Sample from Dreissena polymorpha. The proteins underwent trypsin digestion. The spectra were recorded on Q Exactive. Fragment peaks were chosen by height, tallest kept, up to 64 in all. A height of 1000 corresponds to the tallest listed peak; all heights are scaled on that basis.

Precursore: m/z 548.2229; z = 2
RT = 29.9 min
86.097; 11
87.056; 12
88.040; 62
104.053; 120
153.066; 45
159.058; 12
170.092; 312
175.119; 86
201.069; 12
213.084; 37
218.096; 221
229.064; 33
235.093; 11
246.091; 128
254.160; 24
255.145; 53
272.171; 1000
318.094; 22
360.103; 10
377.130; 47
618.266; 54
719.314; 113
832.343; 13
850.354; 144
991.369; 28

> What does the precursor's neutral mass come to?
Applying (m/z − 1.00728) × 2 yields 1094.431 Da.

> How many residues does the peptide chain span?
The peptide has 9 residues.

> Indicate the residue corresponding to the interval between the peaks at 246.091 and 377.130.
The spacing of 131.039 matches methionine (M), whose residue mass is 131.040.

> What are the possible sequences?
NMMTAC(cam)DPR - high

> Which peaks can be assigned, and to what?
| m/z | ion |
|---|---|
| 87.056 | a1 |
| 88.040 | imm(D) |
| 104.053 | imm(M) |
| 175.119 | y1 |
| 218.096 | a2 |
| 229.064 | b2-17 |
| 246.091 | b2 |
| 254.160 | y2-18 |
| 255.145 | y2-17 |
| 272.171 | y2 |
| 360.103 | b3-17 |
| 377.130 | b3 |
| 618.266 | y5 |
| 719.314 | y6 |
| 832.343 | y7-18 |
| 850.354 | y7 |

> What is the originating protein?
Tubulin beta chain (DPMN_108111, A0A9D4K8G6), residues 298 to 306.